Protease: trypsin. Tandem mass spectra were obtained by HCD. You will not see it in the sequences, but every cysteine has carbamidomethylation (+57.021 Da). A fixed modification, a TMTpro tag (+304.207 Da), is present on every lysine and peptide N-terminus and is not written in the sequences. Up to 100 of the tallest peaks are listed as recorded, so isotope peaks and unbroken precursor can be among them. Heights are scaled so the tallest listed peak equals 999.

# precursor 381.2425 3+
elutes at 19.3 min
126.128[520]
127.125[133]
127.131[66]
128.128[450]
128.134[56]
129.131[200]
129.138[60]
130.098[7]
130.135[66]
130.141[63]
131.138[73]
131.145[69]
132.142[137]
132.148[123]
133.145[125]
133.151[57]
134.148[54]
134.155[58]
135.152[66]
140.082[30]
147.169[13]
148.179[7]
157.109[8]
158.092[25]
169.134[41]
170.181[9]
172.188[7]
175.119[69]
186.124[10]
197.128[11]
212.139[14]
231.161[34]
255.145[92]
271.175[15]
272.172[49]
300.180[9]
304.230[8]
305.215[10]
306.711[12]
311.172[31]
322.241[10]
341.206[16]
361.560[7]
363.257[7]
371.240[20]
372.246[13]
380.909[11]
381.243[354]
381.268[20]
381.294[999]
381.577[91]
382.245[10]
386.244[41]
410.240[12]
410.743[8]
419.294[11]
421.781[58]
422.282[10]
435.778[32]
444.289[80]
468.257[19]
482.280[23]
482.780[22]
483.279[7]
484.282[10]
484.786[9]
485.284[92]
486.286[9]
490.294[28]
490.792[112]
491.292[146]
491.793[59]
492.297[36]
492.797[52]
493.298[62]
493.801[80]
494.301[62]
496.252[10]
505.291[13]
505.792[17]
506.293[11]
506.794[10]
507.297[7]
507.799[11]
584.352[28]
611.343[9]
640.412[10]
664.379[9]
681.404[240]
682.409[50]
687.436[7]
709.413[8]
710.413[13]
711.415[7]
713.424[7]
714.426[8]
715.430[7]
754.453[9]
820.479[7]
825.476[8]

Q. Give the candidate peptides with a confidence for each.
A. RPVNVPR
Reliability: secure

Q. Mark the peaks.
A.
175.119: y1
272.172: y2
371.240: y3
186.124: y3++
485.284: y4
584.352: y5
681.404: y6
341.206: y6++
231.161: b1++
386.244: b4++
435.778: b5++
157.109: y1-H2O
158.092: y1-NH3
255.145: y2-NH3
468.257: y4-NH3
664.379: y6-NH3
271.175: b2-NH3++
640.412: b3-NH3
754.453: b4-NH3
381.243: precursor+++
169.134: int PV-CO
197.128: int PV
311.172: int PVN
410.240: int PVNV
507.297: int PVNVP
305.215: tag ion
126.128: reporter
127.125: reporter
127.131: reporter
128.128: reporter
128.134: reporter
129.131: reporter
129.138: reporter
130.135: reporter
130.141: reporter
131.138: reporter
131.145: reporter
132.142: reporter
132.148: reporter
133.145: reporter
133.151: reporter
134.148: reporter
134.155: reporter
135.152: reporter
381.577: precursor+++ 13C
486.286: y4 13C
682.409: y6 13C

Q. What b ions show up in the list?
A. b1, b4 and b5.

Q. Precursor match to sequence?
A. Calculated m/z 381.2423 implies an error of +0.4 ppm.